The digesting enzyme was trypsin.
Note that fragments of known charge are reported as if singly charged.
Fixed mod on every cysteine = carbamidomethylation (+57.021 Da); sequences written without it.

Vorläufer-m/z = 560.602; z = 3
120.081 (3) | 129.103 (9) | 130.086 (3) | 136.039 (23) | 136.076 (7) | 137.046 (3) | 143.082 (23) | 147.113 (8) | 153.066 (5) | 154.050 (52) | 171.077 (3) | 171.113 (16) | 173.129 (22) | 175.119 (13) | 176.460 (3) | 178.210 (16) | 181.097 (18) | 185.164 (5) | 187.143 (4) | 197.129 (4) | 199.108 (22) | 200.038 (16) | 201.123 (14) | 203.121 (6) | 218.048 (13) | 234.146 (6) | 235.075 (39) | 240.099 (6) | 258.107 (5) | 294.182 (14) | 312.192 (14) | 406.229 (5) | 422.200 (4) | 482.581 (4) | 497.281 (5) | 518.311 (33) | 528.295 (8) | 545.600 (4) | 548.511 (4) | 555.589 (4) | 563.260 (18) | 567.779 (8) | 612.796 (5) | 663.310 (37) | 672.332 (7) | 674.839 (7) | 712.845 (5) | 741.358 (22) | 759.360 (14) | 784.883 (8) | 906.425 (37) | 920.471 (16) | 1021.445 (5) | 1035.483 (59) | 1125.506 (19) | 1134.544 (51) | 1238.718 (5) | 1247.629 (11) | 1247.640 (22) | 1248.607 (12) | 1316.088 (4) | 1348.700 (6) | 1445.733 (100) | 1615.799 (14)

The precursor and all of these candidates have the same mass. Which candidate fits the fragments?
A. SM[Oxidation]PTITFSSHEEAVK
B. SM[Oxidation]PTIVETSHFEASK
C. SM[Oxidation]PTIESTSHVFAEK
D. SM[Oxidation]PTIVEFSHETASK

Answer: D (SM[Oxidation]PTIVEFSHETASK).

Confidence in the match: almost certain, 99%
Fragment ions: immonium F at 120.081 | y1-H2O at 129.103 | y1-NH3 at 130.086 | y1 at 147.113 | b2-CH4SO at 171.077 | internal PT-CO at 171.113 | internal PT-H2O at 181.097 | internal PT at 199.108 | y2 at 234.146 | b2 at 235.075 | internal PTI-H2O at 294.182 | internal PTI at 312.192 | y4 at 406.229 | y13^3 at 482.581 | y10^2 at 567.779 | y6 at 672.332 | y12^2 at 674.839 | y7-H2O at 741.358 | y7 at 759.360 | y8 at 906.425 | y9 at 1035.483 | y10 at 1134.544 | y11 at 1247.629 | y13 at 1445.733